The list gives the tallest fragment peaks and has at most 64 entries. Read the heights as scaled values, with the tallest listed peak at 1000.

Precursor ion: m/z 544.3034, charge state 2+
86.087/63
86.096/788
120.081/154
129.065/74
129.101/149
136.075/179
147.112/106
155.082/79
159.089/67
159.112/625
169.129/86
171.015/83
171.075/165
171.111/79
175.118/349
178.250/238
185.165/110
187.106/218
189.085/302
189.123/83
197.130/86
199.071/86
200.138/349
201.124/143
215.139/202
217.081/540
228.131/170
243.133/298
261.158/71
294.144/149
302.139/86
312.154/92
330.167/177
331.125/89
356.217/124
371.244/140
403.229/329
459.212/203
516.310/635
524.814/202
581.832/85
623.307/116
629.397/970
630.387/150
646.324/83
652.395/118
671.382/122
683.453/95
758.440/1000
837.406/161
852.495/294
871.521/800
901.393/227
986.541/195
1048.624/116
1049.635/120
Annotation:
  175.118 y1
  403.229 y3
  516.310 y4
  629.397 y5
  758.440 y6
  871.521 y7
  986.541 y8
  217.081 b2
  330.167 b3
  459.212 b4
  199.071 b2-H2O
  312.154 b3-H2O
  189.085 a2
  215.139 int(LE-CO)
  243.133 int(LE)
  356.217 int(LEL)
  86.096 immonium L/I
Call: TDLELLVER
Match probability: 99%
Elemental formula: C47H82N12O17 | Calculated monoisotopic mass: 1086.5921 Da | Mass error: +0.1 ppm | Intensity explained: 55% | Bond coverage: 7 of 8 | Measured neutral mass: 1086.592 Da | Order not shown by the fragments: V7-E8

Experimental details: Experimental condition: organism: Saccharomyces cerevisiae. Digestion protease: trypsin. Peptide fragmentation: HCD.